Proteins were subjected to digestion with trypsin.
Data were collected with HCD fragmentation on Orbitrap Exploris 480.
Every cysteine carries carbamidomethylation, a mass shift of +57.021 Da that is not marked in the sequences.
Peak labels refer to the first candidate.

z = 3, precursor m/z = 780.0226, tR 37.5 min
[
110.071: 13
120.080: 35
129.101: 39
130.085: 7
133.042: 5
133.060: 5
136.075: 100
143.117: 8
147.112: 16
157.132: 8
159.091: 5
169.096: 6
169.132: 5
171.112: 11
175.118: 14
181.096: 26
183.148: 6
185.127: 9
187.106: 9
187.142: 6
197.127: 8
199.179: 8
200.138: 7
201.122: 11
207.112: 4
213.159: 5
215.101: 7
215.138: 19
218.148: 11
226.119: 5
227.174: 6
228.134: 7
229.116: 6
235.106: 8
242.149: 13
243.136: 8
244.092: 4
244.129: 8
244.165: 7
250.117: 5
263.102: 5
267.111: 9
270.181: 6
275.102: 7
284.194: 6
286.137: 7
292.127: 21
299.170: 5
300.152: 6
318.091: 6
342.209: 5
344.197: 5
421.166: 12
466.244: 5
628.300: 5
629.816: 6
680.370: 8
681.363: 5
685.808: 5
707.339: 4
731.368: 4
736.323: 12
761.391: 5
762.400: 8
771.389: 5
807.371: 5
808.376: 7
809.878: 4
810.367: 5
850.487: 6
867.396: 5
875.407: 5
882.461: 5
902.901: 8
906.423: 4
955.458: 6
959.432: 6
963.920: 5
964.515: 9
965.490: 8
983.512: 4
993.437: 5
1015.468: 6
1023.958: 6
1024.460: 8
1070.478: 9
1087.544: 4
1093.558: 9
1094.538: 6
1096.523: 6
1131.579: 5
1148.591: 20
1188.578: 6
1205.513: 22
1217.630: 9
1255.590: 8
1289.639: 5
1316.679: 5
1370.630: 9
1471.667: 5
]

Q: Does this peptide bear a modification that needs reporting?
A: Reportable modification: yes; deamidation on N9.

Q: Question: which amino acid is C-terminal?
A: It is lysine (K).

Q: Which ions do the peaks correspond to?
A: Y immonium 136.08, y1-H2O 129.10, F immonium 120.08, b2 292.13, y1 147.11, b3 421.17, y13++ 736.32, y2 218.15, y2-NH3 201.12, y12 1370.63, y9 1070.48, y16++ 902.90, y18++ isotope 1024.46, y11 1255.59, y1-NH3 130.09, y2-H2O 200.14, b2-NH3 275.10, y7 808.38, int(IAD) 300.15, y17++ 959.43, y8 955.46, y18-NH3++ 1015.47, y18++ 1023.96, C(cam) immonium 133.04, y13 1471.67, y12++ 685.81, b7 867.40, y11++ 628.30, b14-H2O++ 807.37, y14++ 809.88, y6 707.34

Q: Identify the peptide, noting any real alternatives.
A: YQEIADFTN(deam)GKDFTTCDIAK
Estimated confidence: very high, 99%
Other possibilities: -

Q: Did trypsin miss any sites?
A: Uncut after K11; total 1.

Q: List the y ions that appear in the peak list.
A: y1, y2, y6, y7, y8, y9, y11, y12, y13, y14, y16, y17 and y18.

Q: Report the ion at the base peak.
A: You are looking at Y immonium at m/z 136.075, which corresponds to the immonium ion of tyrosine.